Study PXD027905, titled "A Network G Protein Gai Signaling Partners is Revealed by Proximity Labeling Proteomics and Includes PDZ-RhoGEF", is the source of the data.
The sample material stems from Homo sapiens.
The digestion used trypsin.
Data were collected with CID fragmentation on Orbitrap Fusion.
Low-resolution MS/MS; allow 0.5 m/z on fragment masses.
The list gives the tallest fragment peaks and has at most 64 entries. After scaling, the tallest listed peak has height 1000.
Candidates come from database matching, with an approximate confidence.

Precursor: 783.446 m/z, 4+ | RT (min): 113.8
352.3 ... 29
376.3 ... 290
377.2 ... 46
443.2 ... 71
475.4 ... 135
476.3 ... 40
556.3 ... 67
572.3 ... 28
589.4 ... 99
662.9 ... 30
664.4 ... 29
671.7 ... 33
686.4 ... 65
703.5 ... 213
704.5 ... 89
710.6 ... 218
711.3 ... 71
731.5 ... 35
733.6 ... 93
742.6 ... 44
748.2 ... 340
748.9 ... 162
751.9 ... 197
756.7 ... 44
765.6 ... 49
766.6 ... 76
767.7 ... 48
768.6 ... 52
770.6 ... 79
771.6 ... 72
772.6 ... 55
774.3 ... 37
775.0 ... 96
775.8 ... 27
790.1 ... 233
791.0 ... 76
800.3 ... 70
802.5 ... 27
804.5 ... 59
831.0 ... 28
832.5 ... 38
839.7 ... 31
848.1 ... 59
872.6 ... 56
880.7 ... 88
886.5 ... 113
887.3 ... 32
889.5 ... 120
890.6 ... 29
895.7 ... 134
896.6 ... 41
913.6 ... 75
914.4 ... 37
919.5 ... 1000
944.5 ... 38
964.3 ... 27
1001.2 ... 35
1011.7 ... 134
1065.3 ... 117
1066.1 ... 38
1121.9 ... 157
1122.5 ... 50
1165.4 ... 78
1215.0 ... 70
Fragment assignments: 376.3 -> y1 +K[TMT6plex], 475.4 -> y2 +V, 589.4 -> y3 +N, 703.5 -> y4 +N, 802.5 -> y5 +V, 889.5 -> y6 +S, 671.7 -> y10²⁺, 733.6 -> b4, 790.1 -> b9²⁺, 895.7 -> b11²⁺ +PN, 1001.2 -> b13²⁺ +PN, 1065.3 -> b14²⁺ +Q, 1121.9 -> b15²⁺ +I, 686.4 -> y4-NH3, 377.2 -> y1 M+1, 476.3 -> y2 M+1, 704.5 -> y4 M+1, 890.6 -> y6 M+1
Peptide: [TMT6plex]-QVYIPNYNK[TMT6plex]PNPNQISVNNVK[TMT6plex]
Reliability: 0.99
Mods: a TMT 6/10/11-plex tag on the N-terminus, a TMT 6/10/11-plex tag on K9 and a TMT 6/10/11-plex tag on K21; Share of listed intensity explained: 32%; Bonds covered: 11 of 20; Source protein: Metastasis-associated protein MTA1 (MTA1, Q13330); Protein positions: 353-373; Taxon: Homo sapiens; Measured neutral mass: 3129.755 Da; Order not shown by the fragments: Q1-I4, P5-K9, P10-N11, P12-N13